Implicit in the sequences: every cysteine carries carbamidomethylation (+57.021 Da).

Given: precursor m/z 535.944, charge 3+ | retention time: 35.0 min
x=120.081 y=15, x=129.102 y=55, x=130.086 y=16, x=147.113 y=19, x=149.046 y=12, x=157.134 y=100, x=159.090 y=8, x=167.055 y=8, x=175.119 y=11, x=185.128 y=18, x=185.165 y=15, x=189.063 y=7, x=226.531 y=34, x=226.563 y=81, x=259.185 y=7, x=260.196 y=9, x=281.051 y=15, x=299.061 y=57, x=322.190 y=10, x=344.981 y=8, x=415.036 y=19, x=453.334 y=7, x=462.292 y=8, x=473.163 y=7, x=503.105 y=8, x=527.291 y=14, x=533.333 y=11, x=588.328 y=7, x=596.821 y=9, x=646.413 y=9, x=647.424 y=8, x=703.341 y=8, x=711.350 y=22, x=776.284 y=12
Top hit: AINDKCEELATTLK (high, 99%)
Intensity explained: 42% | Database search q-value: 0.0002 | Protein: proline--tRNA ligase (FOMPIDRAFT_1128514, S8DXT1) | Position in protein: 522-535 | Observed mass: 1604.810 Da | Order taken from the database: A1-I2, N3-D4, K5-E8
Ions assigned: a2 157.134, y1-H2O 129.102, y12^2+ 711.350, y1 147.113, b2 185.128, y1-NH3 130.086, y5 533.333, y10^2+ 596.821, y2 260.196, y6 646.413, y4 462.292

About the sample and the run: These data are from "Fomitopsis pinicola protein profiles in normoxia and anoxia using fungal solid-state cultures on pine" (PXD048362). Organism of origin: Fomitopsis pinicola. The protein sample was treated with trypsin for digestion. Tandem mass spectra were obtained on Orbitrap Exploris 480.